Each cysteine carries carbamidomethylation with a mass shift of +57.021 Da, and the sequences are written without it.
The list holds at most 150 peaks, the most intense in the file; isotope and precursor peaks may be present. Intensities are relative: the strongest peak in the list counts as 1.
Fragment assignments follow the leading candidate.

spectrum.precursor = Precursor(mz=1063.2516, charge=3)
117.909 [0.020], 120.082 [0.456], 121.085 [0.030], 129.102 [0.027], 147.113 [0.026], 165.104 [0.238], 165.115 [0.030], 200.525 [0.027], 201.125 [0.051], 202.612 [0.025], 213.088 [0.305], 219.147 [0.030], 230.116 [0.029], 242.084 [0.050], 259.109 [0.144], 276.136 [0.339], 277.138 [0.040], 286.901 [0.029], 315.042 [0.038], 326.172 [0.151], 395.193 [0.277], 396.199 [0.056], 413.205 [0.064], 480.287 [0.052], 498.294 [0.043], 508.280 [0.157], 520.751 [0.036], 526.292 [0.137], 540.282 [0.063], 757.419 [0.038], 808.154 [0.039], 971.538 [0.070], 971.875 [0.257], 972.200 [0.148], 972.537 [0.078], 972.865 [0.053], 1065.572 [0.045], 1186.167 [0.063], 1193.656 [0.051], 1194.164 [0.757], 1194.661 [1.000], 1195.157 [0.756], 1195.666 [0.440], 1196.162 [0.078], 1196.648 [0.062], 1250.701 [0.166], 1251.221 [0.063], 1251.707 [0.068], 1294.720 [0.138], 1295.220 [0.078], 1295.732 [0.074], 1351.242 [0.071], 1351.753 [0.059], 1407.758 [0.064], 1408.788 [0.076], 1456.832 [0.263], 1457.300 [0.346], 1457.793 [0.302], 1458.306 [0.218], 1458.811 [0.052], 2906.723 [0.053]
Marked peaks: [(147.113, "y1"), (1193.656, "y11"), (1407.758, "y13"), (1194.164, "y22(2+)"), (1250.701, "y23(2+)"), (971.538, "y27(3+)"), (276.136, "b2"), (129.102, "y1-H2O"), (480.287, "y9-H2O(2+)"), (259.109, "b2-NH3"), (326.172, "int(PDL)"), (413.205, "int(PDLS)"), (526.292, "int(PDLSL)"), (540.282, "int(PTNVQ)"), (120.082, "imm. F"), (121.085, "imm. F+i"), (277.138, "b2+i"), (1194.661, "y22(2+)+i"), (1195.157, "y22(2+)+2i"), (1195.666, "y22(2+)+3i")]
Possible identities:
* FQPDLSLPTNVQVEVITIESTKSGLKSEK (60%)
* other (40%)
Observed mass: 3186.733 Da

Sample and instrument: Organism: Homo sapiens. Digested with trypsin. The fragmentation method was HCD.